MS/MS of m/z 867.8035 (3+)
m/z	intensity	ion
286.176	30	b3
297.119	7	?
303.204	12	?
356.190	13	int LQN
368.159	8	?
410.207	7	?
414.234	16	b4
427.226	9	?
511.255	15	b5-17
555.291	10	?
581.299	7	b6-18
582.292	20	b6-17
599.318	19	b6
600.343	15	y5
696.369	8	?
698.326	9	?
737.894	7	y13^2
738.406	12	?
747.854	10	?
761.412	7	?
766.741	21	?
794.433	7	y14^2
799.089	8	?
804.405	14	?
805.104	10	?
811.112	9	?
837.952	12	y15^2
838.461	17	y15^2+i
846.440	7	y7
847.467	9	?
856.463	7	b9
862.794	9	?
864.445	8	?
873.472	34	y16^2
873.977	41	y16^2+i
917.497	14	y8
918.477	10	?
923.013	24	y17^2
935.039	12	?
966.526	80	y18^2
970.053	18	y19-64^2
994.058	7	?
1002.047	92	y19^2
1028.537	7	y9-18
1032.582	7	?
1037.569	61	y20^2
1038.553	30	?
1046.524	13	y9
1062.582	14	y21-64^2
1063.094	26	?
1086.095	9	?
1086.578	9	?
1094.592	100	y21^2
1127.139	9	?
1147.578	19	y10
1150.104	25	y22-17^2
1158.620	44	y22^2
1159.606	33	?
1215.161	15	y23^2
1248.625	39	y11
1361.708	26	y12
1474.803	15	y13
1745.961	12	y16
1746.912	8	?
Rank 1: TALQNAASVASLLLTTEAM[Oxidation]VAERPK
Match confidence: very strong
Modified residues: oxidation on M19
Explained intensity: 72%
Backbone bonds with an ion: 18 of 24
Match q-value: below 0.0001
Observed mass: 2600.389 Da
Stretches of unproven order: T1-A2, M19-V20, A21-K25

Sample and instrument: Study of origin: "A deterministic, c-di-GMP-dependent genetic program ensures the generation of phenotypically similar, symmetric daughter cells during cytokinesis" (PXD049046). The sample material stems from Myxococcus xanthus. Conditions of this sample: material: cells; treatment: biotin 100 µM and cephalexin 35 µg/ml; time: 4 h; medium: 1% CTT liquid medium; extract: streptavidin enrichment of biotinylated proteins, on-bead tryptic digest. Protease for the digest: trypsin. Fragmentation was carried out by HCD, with Orbitrap Exploris 480 as the instrument.